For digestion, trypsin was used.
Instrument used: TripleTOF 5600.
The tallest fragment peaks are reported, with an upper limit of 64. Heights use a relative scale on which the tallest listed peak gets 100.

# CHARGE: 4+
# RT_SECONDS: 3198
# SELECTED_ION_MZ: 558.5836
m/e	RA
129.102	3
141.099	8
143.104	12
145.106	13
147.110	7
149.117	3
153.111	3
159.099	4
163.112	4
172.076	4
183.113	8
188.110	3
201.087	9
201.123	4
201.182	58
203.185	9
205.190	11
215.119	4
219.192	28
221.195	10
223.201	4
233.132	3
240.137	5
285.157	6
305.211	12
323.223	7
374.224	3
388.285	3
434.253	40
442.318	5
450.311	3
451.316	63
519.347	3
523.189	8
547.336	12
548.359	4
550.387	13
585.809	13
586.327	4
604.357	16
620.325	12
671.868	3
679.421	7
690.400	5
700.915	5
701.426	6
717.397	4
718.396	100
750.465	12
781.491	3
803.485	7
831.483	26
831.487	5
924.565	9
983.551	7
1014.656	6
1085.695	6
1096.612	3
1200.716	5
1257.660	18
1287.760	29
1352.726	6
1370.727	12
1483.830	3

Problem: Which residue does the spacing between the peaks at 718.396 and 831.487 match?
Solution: Gap 113.091: leucine or isoleucine (L/I), residue mass 113.084.

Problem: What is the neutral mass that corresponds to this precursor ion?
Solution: It comes to 2230.305 Da, via (m/z − 1.00728) × 4.

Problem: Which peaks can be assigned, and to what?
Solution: 451.32 is y1 +K(+304.21), 442.32 is y2²⁺ +K(+304.21), 1014.66 is y3 +M, 1085.70 is y4 +A, 1200.72 is y5 +D, 1287.76 is y6 +S, 700.92 is y7²⁺ +I, 434.25 is b1 +(+304.21)-E, 547.34 is b2 +I, 604.36 is b3 +G, 718.40 is b4 +N, 831.49 is b5 +I, 519.35 is a2, 690.40 is a4, 803.49 is a5, 183.11 is IS-H2O internal, 201.12 is IS internal, 305.21 is tag ion

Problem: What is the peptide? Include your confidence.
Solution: (+304.21)-EIGNIISDAMK(+304.21)K(+304.21) (prob. 0.99)

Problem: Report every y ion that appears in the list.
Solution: y1, y2, y3, y4, y5, y6 and y7.

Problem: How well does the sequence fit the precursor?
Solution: By calculation the m/z is 558.5854, which means an error of -3.1 ppm.

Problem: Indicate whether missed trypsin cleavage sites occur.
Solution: The missed-cleavage count is 1, with no cut after K11.